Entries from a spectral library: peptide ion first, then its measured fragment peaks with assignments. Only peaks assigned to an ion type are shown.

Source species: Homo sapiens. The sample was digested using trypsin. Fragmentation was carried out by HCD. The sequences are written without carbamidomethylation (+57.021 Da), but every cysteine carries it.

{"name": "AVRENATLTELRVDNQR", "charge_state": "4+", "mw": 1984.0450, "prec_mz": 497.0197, "mz_array": [143.118,175.119,263.144,321.172,363.185,394.215,400.193,417.222,450.754,492.515,492.768,515.275,542.306,565.801,570.302,605.653,613.341,622.343,631.321,638.674,639.013,641.339,663.864,672.865,724.377,742.381,883.477], "intensity_array": [69,75,26,25,24,27,31,178,380,37,68,250,36,1000,208,26,251,723,28,39,66,230,29,324,164,120,27], "ion": ["a2","y1","y6(3+)","b6(2+)","b7-NH3(2+)","y6(2+)","y3-NH3","y3","y7(2+)","prec-H2O(4+)","prec-NH3(4+)","y8(2+)","a5","y9(2+)","b5","y15(3+)","y10-H2O(2+)","y10(2+)","y5","y16(3+)","y16(3+) iso1","b6","y11-H2O(2+)","y11(2+)","b7-H2O","b7","y7-NH3"]}
Confidence in the match: 99%

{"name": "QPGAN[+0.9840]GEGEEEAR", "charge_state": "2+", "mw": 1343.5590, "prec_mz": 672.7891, "mz_array": [101.072,102.056,129.066,175.119,208.109,209.093,244.094,246.157,266.113,301.116,336.168,337.151,375.201,451.195,452.178,487.199,496.204,504.243,509.197,560.231,608.761,633.284,637.260,638.250,655.273,663.783,690.306,819.352,876.371,973.395,974.380,991.397,1081.418,1119.459], "intensity_array": [40,15,49,56,94,115,51,138,30,25,19,79,51,93,52,17,34,80,31,22,44,28,16,15,21,1000,250,78,267,31,26,253,28,102], "ion": ["a1","E immonium","GA internal","y1","b2-H2O","b2-NH3","GAN[+0.9840] internal","y2","b3-NH3","GAN[+0.9840]G internal","b4-H2O","b4-NH3","y3","b5-H2O","b5-NH3","y9-H2O(2+)","y9(2+)","y4","b6-NH3","y11(2+)","y12(2+)","y5","b7-H2O","b7-NH3","b7","prec-H2O(2+)","y6","y7","y8","y9-H2O","y9-NH3","y9","b11-H2O","y11"]}
Confidence in the match: 99%